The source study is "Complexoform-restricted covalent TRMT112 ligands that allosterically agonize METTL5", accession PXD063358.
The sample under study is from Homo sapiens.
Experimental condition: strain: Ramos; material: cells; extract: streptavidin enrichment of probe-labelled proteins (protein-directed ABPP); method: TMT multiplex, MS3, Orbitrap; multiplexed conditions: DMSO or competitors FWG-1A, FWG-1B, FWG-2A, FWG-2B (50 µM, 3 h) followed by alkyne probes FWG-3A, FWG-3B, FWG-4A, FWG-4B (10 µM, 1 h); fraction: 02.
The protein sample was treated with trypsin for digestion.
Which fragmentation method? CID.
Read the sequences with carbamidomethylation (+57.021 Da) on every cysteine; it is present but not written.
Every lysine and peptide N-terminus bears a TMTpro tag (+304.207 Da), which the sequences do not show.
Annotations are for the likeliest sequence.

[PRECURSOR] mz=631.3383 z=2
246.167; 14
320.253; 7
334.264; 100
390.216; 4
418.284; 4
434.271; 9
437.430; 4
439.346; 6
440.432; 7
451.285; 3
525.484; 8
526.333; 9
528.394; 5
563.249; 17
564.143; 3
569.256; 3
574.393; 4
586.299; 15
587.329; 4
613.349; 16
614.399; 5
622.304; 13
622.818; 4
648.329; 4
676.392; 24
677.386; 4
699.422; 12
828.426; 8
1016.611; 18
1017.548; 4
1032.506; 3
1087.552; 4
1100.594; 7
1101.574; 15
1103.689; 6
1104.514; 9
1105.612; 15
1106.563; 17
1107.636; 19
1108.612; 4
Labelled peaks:
- 586.299: y6
- 828.426: y8 +EI
- 434.271: b1 +E
- 676.392: b3 +EI
- 1087.552: b8
- 622.818: prec-NH3²⁺
- 677.386: b3 M+1
Hits:
1. EEIPGGEAR, very likely
Modified residues: only the fixed ones
Molecular formula: C47[13C]7H89N13[15N]2O19
Calculated monoisotopic mass: 1260.6635 Da
Precursor error: -1.1 ppm
Explained intensity: 15%
Bond coverage: 3 of 8
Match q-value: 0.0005
From protein: Gamma-taxilin (TXLNG, Q9NUQ3)
Species: Homo sapiens